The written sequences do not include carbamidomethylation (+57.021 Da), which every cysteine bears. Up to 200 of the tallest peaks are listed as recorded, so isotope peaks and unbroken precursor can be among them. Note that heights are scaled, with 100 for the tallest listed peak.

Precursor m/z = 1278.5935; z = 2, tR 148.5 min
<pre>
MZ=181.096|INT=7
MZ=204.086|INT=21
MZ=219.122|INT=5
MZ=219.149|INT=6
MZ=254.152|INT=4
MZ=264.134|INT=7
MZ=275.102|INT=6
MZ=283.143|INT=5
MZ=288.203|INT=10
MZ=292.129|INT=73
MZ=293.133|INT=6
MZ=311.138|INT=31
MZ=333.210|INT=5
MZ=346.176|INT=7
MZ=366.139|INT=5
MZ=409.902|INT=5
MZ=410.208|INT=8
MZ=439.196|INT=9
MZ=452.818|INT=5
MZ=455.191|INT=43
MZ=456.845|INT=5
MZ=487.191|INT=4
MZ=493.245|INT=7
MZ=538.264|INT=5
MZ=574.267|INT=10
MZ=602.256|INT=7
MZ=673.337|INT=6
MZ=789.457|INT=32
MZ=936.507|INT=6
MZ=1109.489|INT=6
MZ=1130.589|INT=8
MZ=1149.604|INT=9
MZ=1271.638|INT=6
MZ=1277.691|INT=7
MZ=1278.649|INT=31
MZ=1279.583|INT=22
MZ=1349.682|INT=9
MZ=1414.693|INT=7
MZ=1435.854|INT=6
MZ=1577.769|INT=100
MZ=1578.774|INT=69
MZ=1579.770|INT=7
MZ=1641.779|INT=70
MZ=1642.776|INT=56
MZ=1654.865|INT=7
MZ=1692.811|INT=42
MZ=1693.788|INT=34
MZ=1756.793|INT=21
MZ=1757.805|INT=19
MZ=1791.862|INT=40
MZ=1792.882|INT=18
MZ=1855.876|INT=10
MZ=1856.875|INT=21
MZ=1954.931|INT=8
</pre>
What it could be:
#1 YQYFVVDPMAEYNM(+15.99)PQYILR, 80%
#2 YQYFVVDPM(+15.99)AEYNMPQYILR, 10%
The site of the modification is ambiguous.
Peak identities, assuming the first:
288.203 y2
789.457 y6
936.507 y7
1641.779 y13
1756.793 y14
1855.876 y15
1954.931 y16
292.129 b2
455.191 b3
602.256 b4
1149.604 y9-CH4SO
1278.649 y10-CH4SO
1349.682 y11-CH4SO
1577.769 y13-CH4SO
1692.811 y14-CH4SO
1791.862 y15-CH4SO
275.102 b2-NH3
264.134 a2
574.267 a4
410.208 internal-YFV
439.196 internal-QYF
538.264 internal-QYFV
293.133 b2 M+1
1578.774 y13-CH4SO M+1
1579.770 y13-CH4SO M+2
1642.776 y13 M+1
1757.805 y14 M+1
1856.875 y15 M+1

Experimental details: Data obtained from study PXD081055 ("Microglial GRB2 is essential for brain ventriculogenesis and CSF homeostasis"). Taxon: Mus musculus. Experimental condition: material: whole brain; genotype: microglia-specific Grb2 knockout (Cx3cr1-Cre Grb2 fl/fl); health: hydrocephalus. Enzymatic digestion was performed using trypsin. Mass spectrometer: Q Exactive Plus. Fragmentation method: HCD.